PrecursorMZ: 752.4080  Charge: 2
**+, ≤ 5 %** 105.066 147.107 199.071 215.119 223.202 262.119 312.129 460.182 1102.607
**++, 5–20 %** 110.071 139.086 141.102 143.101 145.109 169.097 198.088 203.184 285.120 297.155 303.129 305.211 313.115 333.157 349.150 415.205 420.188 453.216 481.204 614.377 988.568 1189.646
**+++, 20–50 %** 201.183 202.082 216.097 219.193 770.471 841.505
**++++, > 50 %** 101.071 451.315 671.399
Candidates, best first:
1. VSQSNFAVGYK(itraq8) - confident, 99%
Mods: an iTRAQ 8-plex tag on K11; Elemental formula: C61[13C]7H106N17[15N]O20; Theoretical neutral mass: 1502.8036 Da; Backbone bonds with an ion: 8 of 10; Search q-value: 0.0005; From protein: Non-selective voltage-gated ion channel VDAC1 (VDAC1, R9RIF4); Position in protein: 164-174; Taxon: Ctenopharyngodon idella
Annotation:
m/z 671.399: y3
m/z 451.315: y1
m/z 101.071: imm(Q)
m/z 770.471: y4
m/z 841.505: y5
m/z 216.097: internal-SQ
m/z 202.082: internal-SN
m/z 349.150: internal-SNF
m/z 285.120: internal-SQS-H2O
m/z 614.377: y2
m/z 169.097: b2-H2O
m/z 297.155: b3-H2O
m/z 303.129: internal-SQS
m/z 305.211: cleaved tag
m/z 988.568: y6
m/z 198.088: internal-SQ-H2O
m/z 1189.646: y8
m/z 420.188: internal-SNFA
m/z 1102.607: y7
m/z 262.119: internal-NF

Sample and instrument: The sample comes from Ctenopharyngodon idella. For digestion, trypsin was used. What were the spectra measured on? Q Exactive.